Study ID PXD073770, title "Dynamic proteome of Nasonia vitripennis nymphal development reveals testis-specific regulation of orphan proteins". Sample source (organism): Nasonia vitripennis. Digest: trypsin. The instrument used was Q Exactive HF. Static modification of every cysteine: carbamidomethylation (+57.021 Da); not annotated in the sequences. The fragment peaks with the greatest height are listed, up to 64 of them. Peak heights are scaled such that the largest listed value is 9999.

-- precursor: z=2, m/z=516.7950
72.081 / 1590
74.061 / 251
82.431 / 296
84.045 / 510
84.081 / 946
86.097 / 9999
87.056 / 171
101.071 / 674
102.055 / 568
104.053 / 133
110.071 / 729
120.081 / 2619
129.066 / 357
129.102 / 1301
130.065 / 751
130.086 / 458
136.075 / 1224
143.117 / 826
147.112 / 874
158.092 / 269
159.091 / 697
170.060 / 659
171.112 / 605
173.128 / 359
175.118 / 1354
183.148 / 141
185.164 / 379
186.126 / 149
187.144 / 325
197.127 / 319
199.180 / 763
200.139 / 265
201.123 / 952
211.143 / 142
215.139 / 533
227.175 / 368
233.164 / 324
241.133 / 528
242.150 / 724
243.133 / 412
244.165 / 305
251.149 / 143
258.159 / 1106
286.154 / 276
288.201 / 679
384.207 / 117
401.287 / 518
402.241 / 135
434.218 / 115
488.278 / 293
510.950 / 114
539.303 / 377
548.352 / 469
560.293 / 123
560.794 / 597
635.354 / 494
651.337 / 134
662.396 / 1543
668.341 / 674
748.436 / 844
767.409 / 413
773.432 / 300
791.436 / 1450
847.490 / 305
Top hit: AGLENFLLR (prob. 99%)
Theoretical neutral mass: 1031.5764 Da
Precursor error: -0.9 ppm
Intensity explained: 56%
Bond coverage: 7 of 8
From protein: PX domain-containing protein (100122576, A0A7M7G7J8)
Location: 134-142
Species: Nasonia vitripennis
Measured neutral mass: 1031.575 Da
Order taken from the database: A1-G2
Peaks accounted for: 84.05 is immonium E-H2O, 86.10 is immonium L/I, 87.06 is immonium N, 101.07 is a2, 102.06 is immonium E, 120.08 is immonium F, 129.07 is b2, 143.12 is int. GL-CO, 158.09 is y1-NH3, 171.11 is int. GL, 175.12 is y1, 199.18 is int. LL-CO, 215.14 is int. LE-CO, 227.18 is int. LL, 242.15 is b3, 243.13 is int. LE, 288.20 is y2, 401.29 is y3, 548.35 is y4, 662.40 is y5, 773.43 is y6-H2O, 791.44 is y6
Further peaks fit a co-eluting peptide: QGLIQELVEHNLR (3+), giving 402.24 is y3, 539.30 is y4, 668.34 is y5, 767.41 is y6